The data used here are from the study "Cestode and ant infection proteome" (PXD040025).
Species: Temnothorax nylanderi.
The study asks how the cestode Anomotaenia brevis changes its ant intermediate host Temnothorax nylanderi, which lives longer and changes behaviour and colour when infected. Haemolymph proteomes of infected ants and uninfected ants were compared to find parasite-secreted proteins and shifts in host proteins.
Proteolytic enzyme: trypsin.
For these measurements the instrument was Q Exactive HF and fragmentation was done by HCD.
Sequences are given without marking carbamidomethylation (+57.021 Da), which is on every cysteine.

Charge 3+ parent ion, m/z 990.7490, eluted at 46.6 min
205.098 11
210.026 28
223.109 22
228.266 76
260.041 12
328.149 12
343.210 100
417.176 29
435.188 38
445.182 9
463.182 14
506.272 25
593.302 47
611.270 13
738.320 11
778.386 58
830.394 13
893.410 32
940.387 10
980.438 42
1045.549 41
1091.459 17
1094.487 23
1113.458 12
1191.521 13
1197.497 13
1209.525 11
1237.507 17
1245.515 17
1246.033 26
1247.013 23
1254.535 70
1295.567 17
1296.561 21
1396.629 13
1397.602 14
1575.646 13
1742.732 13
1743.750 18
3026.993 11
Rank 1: [Gln->pyro-Glu]-QTSYPTEAETHGSSDTSNNSDGQSYPAR
Estimated confidence: 90%
Runners-up: none
Mods: cyclisation to pyroglutamate on the N-terminus | Molecular formula: C120H176N36O53 | Calculated mass: 2969.2183 Da | Mass error: +2.3 ppm | Bond coverage: 12 of 27 | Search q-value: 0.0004 | Neutral mass: 2969.225 Da | Stretches of unproven order: Q1-Y4, P5-T10, G12-D15, S17-N18, G22-Q23, P26-R28
Identified fragments: 328.15 is int PTE, 343.21 is y3, 417.18 is int TSNN, 435.19 is a4, 463.18 is b4, 506.27 is y4, 593.30 is y5, 778.39 is y7, 893.41 is y8, 940.39 is y18^2, 980.44 is y9, 1091.46 is b10, 1094.49 is y10, 1191.52 is y11-NH3, 1197.50 is y23-NH3^2, 1245.52 is y24-H2O^2, 1246.03 is y24-NH3^2, 1254.54 is y24^2, 1295.57 is y12, 1296.56 is y12 isotope, 1396.63 is y13, 1742.73 is y17, 1743.75 is y17 isotope